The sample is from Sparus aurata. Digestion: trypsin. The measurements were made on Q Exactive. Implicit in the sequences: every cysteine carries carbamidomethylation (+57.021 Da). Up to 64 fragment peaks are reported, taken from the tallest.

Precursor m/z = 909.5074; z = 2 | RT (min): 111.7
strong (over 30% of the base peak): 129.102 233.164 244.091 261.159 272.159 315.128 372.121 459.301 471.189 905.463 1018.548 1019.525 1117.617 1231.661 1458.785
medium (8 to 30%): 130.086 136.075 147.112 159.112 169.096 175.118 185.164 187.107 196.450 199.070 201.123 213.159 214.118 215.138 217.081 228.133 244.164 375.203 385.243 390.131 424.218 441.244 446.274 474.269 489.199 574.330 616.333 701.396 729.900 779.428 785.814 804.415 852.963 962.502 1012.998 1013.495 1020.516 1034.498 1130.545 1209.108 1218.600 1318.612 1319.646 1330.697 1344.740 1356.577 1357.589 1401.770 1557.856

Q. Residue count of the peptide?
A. The peptide has 17 residues.

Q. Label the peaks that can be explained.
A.
y1	147.112
y4	459.301
y5	574.330
y7	804.415
y8	905.463
y9	1018.548
y10	1117.617
y11	1231.661
y11²⁺	616.333
y12	1344.740
y13	1401.770
y14	1458.785
y14²⁺	729.900
y15	1557.856
y15²⁺	779.428
y16²⁺	852.963
b2	261.159
b5	474.269
b7	701.396
y1-H2O	129.102
y1-NH3	130.086
a2	233.164
a5	446.274
int VL-CO	185.164
int VL	213.159
int NV	214.118
int LT	215.138
int LN	228.133

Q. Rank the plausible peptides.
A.
1) LFVGGLNVLTTEDGVRK: high, 99%

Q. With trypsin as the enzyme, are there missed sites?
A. The enzyme failed to cut after R16, giving a count of 1.